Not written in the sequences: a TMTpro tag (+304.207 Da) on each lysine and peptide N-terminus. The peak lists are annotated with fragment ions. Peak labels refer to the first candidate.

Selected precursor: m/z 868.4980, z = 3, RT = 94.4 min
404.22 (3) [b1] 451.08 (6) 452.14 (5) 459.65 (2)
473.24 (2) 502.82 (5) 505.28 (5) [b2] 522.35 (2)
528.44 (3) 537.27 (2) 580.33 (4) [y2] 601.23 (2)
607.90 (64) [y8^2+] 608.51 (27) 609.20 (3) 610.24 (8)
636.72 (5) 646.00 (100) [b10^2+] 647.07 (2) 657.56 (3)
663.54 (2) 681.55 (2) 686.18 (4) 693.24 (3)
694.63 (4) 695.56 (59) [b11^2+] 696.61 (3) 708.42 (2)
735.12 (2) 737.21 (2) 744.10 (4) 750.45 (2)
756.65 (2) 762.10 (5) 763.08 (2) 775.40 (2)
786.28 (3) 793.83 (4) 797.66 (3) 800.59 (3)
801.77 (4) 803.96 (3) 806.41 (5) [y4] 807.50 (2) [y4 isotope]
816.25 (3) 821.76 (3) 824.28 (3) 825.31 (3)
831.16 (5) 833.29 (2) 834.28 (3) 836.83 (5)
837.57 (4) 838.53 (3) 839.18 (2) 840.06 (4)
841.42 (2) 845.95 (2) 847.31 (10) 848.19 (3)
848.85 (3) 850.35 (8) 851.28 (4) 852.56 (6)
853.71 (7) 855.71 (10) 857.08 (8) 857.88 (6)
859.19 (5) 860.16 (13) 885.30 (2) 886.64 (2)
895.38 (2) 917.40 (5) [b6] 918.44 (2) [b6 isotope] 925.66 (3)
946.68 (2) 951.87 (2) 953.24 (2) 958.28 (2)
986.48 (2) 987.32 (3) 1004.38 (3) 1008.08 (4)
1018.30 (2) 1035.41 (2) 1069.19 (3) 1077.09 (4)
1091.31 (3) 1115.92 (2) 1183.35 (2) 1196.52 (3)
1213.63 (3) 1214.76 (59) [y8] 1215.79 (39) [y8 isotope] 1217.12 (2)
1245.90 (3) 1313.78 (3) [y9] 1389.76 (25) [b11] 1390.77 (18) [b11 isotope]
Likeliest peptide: VTPEDASSQAVPPTLLIEK
Certainty: confident, 99%
Mods: only the fixed ones
Elemental formula: C104[13C]14H197N23[15N]4O37
Calculated monoisotopic mass: 2602.4715 Da
Error: +0.3 ppm
Intensity explained: 54%
Measured neutral mass: 2602.472 Da
Residues the ladder does not order: P3-A6, S7-A10, P12-L15, E18-K19

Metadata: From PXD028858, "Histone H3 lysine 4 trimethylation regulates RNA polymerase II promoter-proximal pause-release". The sample comes from Mus musculus. Experimental condition: strain: E14 embryonic stem cells, DPY30-mAID; material: cells; extract: immunoprecipitate; mixed conditions: vehicle (DMSO) 0 h and auxin 8 h; anti-RNA polymerase II and IgG control pull-downs. Digestion of the proteins employed trypsin. The spectra come from Orbitrap Fusion Lumos, and fragmentation was by CID. Fragment tolerance: 0.5 m/z.